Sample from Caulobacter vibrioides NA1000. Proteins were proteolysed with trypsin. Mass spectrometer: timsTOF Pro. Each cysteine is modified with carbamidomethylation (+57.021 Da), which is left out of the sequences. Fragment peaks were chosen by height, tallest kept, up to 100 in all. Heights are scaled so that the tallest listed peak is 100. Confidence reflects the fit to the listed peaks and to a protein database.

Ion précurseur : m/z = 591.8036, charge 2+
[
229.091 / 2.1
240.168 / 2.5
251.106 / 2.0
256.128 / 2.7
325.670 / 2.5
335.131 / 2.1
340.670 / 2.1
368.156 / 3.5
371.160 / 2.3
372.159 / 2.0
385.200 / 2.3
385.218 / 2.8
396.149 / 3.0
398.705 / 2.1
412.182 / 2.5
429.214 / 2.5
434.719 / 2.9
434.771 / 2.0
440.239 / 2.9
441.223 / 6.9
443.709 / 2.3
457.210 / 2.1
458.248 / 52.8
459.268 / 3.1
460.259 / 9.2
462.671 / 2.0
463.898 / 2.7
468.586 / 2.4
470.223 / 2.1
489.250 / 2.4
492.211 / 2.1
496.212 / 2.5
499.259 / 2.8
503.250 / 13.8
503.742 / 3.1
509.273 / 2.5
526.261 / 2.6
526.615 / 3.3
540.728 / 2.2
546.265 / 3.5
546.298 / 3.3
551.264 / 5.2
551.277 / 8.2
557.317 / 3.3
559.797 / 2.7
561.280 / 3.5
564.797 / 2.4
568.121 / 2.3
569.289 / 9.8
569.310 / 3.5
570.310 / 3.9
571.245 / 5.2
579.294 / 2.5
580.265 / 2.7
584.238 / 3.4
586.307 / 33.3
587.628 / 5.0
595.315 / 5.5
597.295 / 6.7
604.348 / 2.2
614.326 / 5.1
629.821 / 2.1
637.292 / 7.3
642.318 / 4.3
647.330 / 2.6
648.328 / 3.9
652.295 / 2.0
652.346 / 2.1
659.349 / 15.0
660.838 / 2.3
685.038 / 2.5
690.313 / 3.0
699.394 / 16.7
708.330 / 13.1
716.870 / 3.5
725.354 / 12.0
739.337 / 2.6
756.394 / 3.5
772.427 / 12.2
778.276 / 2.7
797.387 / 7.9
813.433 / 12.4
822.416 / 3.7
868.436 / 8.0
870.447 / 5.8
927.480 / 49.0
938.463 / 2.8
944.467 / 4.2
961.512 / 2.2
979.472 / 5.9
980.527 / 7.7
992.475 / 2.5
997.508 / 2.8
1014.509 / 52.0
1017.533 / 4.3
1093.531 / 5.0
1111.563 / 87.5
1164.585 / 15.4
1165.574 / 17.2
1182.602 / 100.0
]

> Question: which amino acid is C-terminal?
R, that is, arginine.

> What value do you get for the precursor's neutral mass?
Using (m/z − 1.00728) × 2, the mass is 1181.593 Da.

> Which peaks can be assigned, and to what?
- 458.248: y3 +PWR
- 586.307: y4 +Q
- 699.394: y5 +L
- 813.433: y6 +N
- 870.447: y7 +G
- 927.480: y8 +G
- 1014.509: y9 +S
- 1111.563: y10 +P
- 256.128: b3 +APS
- 597.295: b7
- 725.354: b8 +Q
- 822.416: b9 +P
- 440.239: y3-H2O
- 441.223: y3-NH3
- 569.289: y4-NH3
- 398.705: y6-NH3²⁺
- 579.294: b7-H2O
- 580.265: b7-NH3
- 708.330: b8-NH3
- 1182.602: prec
- 229.091: internal GGN
- 526.261: internal PSGGNL

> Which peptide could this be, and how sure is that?
1. APSGGNLQPWR - 0.99